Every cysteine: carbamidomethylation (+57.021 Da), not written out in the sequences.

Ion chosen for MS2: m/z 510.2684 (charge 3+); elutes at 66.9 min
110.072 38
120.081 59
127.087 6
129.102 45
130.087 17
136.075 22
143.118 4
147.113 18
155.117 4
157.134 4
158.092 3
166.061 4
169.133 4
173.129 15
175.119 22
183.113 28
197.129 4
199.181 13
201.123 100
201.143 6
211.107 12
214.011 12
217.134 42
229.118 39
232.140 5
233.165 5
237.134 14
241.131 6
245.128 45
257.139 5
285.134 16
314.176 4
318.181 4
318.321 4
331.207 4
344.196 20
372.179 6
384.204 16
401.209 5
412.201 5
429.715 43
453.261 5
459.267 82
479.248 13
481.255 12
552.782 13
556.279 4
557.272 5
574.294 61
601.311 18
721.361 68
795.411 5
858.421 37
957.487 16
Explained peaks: [(175.119, "y1"), (232.140, "y2"), (331.207, "y3"), (459.267, "y5"), (574.294, "y6"), (721.361, "y7"), (858.421, "y8"), (429.715, "y8^2+"), (957.487, "y9"), (479.248, "y9^2+"), (552.782, "y10^2+"), (601.311, "y11^2+"), (401.209, "y11^3+"), (229.118, "b2"), (158.092, "y1-NH3"), (557.272, "y6-NH3"), (211.107, "b2-H2O"), (201.123, "a2"), (169.133, "int(VP-CO)"), (197.129, "int(VP)"), (217.134, "int(PF-CO)"), (237.134, "int(VH)"), (245.128, "int(PF)"), (257.139, "int(HF-CO)"), (285.134, "int(HF)"), (344.196, "int(VPF)"), (384.204, "int(FVH)"), (481.255, "int(PFVH)"), (110.072, "imm H"), (120.081, "imm F")]
Rank 1: EVVPFVHFN[Deamidated]GAVGR, 0.99
Formula: C71H105N19O19 | Monoisotopic mass: 1527.7834 Da | Share of listed intensity explained: 77% | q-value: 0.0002 | Source protein: Large ribosomal subunit protein uL22 (DPMN_110398, A0A9D4KBY9)

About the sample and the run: This sample is of Dreissena polymorpha origin. Protease for the digest: trypsin. The instrument used was Q Exactive.